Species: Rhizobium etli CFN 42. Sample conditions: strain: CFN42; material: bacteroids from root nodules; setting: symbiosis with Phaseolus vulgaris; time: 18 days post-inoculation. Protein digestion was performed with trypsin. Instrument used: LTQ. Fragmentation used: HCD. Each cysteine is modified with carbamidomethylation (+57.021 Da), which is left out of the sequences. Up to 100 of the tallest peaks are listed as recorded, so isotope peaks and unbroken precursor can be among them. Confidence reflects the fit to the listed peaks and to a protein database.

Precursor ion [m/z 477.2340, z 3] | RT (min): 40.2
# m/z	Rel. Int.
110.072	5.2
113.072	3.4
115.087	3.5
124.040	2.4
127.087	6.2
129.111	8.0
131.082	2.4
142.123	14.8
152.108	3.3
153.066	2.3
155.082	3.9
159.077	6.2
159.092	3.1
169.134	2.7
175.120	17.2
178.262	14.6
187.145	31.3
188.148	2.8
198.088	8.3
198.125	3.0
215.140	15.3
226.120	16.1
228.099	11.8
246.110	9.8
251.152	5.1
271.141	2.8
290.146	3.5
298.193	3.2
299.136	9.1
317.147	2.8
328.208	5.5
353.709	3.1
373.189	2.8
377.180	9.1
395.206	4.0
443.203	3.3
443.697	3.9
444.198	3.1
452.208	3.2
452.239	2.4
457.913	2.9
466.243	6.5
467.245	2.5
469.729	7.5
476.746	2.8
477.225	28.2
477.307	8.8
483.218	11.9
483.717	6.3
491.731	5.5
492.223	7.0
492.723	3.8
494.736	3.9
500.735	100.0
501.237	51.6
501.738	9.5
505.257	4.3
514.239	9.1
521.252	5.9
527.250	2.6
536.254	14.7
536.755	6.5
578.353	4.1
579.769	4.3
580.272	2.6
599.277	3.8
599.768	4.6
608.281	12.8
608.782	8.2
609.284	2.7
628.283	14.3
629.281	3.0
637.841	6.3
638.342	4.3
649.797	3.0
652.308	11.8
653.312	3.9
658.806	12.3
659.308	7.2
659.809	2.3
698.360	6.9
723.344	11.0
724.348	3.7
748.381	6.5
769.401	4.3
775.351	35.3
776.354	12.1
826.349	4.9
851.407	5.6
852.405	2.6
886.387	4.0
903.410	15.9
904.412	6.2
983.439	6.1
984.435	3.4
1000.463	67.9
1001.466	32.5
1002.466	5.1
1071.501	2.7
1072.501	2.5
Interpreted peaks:
  175.120 y1 +R
  290.146 y2 +D
  377.180 y3 +S
  514.239 y4 +H
  628.283 y5 +N
  775.351 y6 +F
  903.410 y7 +Q
  452.208 y7²⁺
  1000.463 y8 +P
  500.735 y8²⁺
  1071.501 y9 +A
  536.254 y9²⁺
  579.769 y10²⁺ +S
  608.281 y11²⁺ +G
  658.806 y12²⁺ +T
  215.140 b2 +IT
  886.387 y7-NH3
  443.203 y7-H2O²⁺
  443.697 y7-NH3²⁺
  983.439 y8-NH3
  491.731 y8-H2O²⁺
  492.223 y8-NH3²⁺
  527.250 y9-H2O²⁺
  599.277 y11-H2O²⁺
  599.768 y11-NH3²⁺
  649.797 y12-H2O²⁺
  187.145 a2
  131.082 int(TG-CO)
  159.077 int(TG)
  198.125 int(PQ-CO)
  226.120 int(PQ)
  228.099 int(TGS-H2O)
  246.110 int(TGS)
  317.147 int(TGSA)
  373.189 int(PQF)
  110.072 imm H
  188.148 a2 13C
  444.198 y7-NH3²⁺ 13C
  492.723 y8-NH3²⁺ 13C
  501.237 y8²⁺ 13C
  501.738 y8²⁺ 13C2
  536.755 y9²⁺ 13C
  580.272 y10²⁺ 13C
  608.782 y11²⁺ 13C
  609.284 y11²⁺ 13C2
  629.281 y5 13C
  659.308 y12²⁺ 13C
  659.809 y12²⁺ 13C2
  776.354 y6 13C
  904.412 y7 13C
  984.435 y8-NH3 13C
  1001.466 y8 13C
  1002.466 y8 13C2
  1072.501 y9 13C
Likeliest peptide: ITGSAPQFNHSDR 0.99
Mods: none
Calculated monoisotopic mass: 1428.6746 Da
Bond coverage: 12 of 12
Protein match: Glycosyl hydrolase (Glycogen debranching) protein (glgXe, Q2K0J8)
Species: Rhizobium etli
Residues whose order the peaks leave open: none